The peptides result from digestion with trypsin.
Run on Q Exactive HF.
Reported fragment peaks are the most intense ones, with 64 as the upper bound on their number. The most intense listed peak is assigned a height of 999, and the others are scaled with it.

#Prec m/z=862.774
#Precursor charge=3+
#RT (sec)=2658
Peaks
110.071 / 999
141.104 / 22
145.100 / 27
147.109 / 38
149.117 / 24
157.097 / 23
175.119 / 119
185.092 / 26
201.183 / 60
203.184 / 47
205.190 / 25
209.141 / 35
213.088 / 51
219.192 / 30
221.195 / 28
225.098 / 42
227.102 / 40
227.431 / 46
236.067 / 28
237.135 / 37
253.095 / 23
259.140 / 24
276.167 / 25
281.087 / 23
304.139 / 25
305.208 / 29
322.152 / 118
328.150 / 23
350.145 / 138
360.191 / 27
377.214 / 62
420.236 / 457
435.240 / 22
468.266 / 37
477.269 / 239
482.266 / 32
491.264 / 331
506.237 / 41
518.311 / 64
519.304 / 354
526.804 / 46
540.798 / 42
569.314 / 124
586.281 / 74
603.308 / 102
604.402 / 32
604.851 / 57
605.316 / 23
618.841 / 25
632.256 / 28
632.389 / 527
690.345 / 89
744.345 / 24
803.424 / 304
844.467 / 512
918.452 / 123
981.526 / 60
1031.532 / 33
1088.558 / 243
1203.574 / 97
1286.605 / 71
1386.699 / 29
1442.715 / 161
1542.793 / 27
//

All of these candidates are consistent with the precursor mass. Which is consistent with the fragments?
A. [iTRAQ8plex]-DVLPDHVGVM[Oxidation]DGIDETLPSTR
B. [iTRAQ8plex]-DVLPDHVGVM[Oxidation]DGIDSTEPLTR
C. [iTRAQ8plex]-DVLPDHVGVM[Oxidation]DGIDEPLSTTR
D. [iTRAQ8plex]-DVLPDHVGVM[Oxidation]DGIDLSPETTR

(D)
b and y ion matches: 16 for A, 16 for B, 17 for C and 19 for D.

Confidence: 99%
Labelled peaks:
y(1) 175.119
y(2) 276.167
y(3) 377.214
y(5) 603.308
y(6) 690.345
y(7) 803.424
y(8) 918.452
y(9) 1031.532
y(10) 1088.558
y(11) 1203.574
b(1) 420.236
b(2) 519.304
b(3) 632.389
b(5) 844.467
b(6) 981.526
b(6)(2+) 491.264
b(7)(2+) 540.798
b(8)(2+) 569.314
b(9)(2+) 618.841
y(2)-NH3 259.140
y(3)-NH3 360.191
y(5)-NH3 586.281
y(14)-CH4SO 1442.715
b(6)-H2O(2+) 482.266
a(3) 604.402
VG internal 157.097
SP internal 185.092
HV-CO internal 209.141
PD internal 213.088
PE internal 227.102
HV internal 237.135
PET internal 328.150
PDH internal 350.145
PDHVG internal 506.237
imm H 110.071